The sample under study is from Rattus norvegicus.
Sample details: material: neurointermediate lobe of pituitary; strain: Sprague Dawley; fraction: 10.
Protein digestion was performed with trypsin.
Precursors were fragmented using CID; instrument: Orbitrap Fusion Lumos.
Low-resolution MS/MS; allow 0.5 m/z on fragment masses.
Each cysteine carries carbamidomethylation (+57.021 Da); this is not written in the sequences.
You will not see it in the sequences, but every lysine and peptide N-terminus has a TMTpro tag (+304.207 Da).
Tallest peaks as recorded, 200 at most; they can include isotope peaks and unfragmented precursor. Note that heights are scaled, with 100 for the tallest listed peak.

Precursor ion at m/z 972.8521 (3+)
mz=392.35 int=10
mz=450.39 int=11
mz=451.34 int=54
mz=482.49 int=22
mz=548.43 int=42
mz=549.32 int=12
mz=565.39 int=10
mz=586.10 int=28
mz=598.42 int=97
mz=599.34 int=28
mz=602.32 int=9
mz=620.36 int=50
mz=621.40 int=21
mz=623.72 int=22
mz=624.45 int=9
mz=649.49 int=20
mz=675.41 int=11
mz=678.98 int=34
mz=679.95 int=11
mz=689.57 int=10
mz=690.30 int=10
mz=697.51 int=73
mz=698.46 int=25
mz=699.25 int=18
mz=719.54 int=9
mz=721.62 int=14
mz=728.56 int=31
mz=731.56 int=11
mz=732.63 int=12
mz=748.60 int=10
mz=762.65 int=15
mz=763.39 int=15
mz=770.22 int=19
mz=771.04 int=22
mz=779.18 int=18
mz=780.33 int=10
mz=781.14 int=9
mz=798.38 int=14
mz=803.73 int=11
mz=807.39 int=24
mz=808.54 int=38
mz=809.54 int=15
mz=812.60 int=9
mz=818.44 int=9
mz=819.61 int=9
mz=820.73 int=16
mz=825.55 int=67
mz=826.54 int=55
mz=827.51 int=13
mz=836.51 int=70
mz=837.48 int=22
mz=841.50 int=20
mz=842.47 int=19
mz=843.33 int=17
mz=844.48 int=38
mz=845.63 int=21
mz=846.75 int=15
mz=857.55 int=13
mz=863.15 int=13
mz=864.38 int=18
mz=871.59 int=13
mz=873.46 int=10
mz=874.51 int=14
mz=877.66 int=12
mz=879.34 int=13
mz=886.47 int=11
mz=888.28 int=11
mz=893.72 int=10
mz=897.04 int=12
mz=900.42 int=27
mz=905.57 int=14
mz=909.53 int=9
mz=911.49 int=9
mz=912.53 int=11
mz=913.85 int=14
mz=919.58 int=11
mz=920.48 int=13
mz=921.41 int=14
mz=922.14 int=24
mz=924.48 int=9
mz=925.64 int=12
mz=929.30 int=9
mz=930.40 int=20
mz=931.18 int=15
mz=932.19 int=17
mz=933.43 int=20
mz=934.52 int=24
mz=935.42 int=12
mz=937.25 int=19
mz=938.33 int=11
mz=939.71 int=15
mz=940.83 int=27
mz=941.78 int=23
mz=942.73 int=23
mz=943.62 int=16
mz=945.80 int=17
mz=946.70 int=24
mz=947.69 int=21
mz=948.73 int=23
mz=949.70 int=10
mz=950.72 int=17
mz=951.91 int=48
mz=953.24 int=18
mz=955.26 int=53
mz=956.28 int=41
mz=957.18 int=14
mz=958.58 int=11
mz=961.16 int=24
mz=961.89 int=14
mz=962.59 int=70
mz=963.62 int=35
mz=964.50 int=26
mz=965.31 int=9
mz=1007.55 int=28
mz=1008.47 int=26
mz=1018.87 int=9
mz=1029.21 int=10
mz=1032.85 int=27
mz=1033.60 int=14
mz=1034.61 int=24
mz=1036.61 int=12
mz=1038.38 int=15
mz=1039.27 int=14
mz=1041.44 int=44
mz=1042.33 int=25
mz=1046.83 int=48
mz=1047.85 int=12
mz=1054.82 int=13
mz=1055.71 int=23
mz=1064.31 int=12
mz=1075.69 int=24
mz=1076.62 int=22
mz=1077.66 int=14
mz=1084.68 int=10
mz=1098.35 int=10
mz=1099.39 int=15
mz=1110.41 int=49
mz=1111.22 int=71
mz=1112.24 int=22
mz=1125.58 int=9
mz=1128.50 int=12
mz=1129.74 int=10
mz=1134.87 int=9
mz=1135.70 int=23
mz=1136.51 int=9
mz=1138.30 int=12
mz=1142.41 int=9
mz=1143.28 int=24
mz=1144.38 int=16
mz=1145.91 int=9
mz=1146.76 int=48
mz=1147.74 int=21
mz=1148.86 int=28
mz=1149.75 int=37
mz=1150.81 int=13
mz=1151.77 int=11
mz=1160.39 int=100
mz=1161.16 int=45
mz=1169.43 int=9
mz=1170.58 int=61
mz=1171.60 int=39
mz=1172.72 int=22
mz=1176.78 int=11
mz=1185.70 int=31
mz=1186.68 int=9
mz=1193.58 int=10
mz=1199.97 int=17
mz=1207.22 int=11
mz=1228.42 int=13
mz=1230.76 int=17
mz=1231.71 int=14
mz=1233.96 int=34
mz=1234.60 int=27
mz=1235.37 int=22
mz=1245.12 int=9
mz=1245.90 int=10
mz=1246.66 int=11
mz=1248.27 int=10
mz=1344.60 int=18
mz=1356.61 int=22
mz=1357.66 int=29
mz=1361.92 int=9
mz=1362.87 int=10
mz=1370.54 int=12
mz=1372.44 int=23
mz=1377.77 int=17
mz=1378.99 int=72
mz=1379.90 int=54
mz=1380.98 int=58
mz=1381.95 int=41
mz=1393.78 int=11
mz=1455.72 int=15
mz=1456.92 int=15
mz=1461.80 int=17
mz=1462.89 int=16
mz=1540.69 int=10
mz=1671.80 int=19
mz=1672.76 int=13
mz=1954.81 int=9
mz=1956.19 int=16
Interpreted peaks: y(1) +K = 451.34 | y(2) +F = 598.42 | y(3) +V = 697.51 | y(4) +Q = 825.55 | y(5) +H = 962.59 | y(6) +L = 1075.69 | y(7) +A = 1146.76 | y(10) +TDV = 1461.80 | y(10)(2+) = 731.56 | y(15)(2+) = 1041.44 | b(1) +S = 392.35 | b(3) +ID = 620.36 | b(7) = 1007.55 | b(8) +Y = 1170.58 | b(9) +W = 1356.61 | b(10) +V = 1455.72 | b(10)(2+) = 728.56 | b(12) +TD = 1671.80 | b(16)(2+) = 1046.83 | b(17)(2+) +Q = 1110.41 | b(18)(2+) +V = 1160.39 | b(19)(2+) +F = 1233.96 | b(5)-H2O = 818.44 | y(4)-NH3 or a(5) = 808.54 | b(12)(2+) or b(5) = 836.51 | y(2) 13C = 599.34 | b(3) 13C = 621.40 | y(3) 13C = 698.46 | y(5) 13C = 963.62 | y(7) 13C = 1147.74 | b(8) 13C = 1171.60 | y(10) 13C = 1462.89 | b(12) 13C = 1672.76
Possible sequences:
  SIDTDGNYWVTDVALHQVFK (firm, 99%)
Modified residues: only the fixed ones
Monoisotopic mass: 2915.5315 Da
Explained intensity: 30%
Cleavages seen: 15 of 19
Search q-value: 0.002
Termini: one end was not made by the enzyme
Order not shown by the fragments: I2-D3, T4-D5, G6-N7, T11-D12